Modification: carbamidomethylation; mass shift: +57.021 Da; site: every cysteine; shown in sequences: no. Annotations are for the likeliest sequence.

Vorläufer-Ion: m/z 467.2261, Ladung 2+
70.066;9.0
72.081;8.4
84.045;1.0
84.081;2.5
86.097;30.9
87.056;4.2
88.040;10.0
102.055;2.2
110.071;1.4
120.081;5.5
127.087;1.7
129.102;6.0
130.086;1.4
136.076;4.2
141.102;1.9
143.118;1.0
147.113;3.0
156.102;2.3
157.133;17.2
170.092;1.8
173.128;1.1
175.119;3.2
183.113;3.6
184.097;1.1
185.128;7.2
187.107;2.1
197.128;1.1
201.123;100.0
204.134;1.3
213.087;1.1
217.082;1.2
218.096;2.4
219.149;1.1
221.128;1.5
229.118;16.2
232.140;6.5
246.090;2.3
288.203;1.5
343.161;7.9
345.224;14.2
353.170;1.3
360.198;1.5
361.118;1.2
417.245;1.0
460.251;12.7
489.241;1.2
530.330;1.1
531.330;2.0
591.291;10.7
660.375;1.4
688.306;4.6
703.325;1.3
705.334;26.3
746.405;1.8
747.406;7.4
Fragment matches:
L/I immonium	86.10
N immonium	87.06
a1	88.04
y1	175.12
a2	201.12
int. NM-28	218.10
b2	229.12
y2	232.14
int. NM	246.09
b3	343.16
y3	345.22
y6(2+)	353.17
int. NMD	361.12
y4	460.25
y5	591.29
y6-17	688.31
y6	705.33
Best candidate: DINMDIGR
How sure: 99%
Mods: none; Molecular formula: C37H64N12O14S; Calculated mass: 932.4386 Da; Precursor mass error: -1.0 ppm; Cleavages seen: 6 of 7; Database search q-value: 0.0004; Measured neutral mass: 932.438 Da; Stretches of unproven order: D1-I2

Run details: Species: Cryptococcus neoformans VNI. The study asks how combined iron and copper exposure changes the cytoplasmic proteome of two clinical isolates of Cryptococcus neoformans var. grubii VNI with high and low pathogenicity. Each isolate was grown in minimal medium with or without 50 µM iron plus 500 µM copper, in four biological replicates, and the conditions were compared by label-free quantitative proteomics. Recorded for this sample: strain: clinical isolate 2807 (VNI); material: cytoplasmic protein extract of yeast cells; medium: minimal medium. Proteins were cut into peptides with trypsin. Instrument used: Q Exactive HF.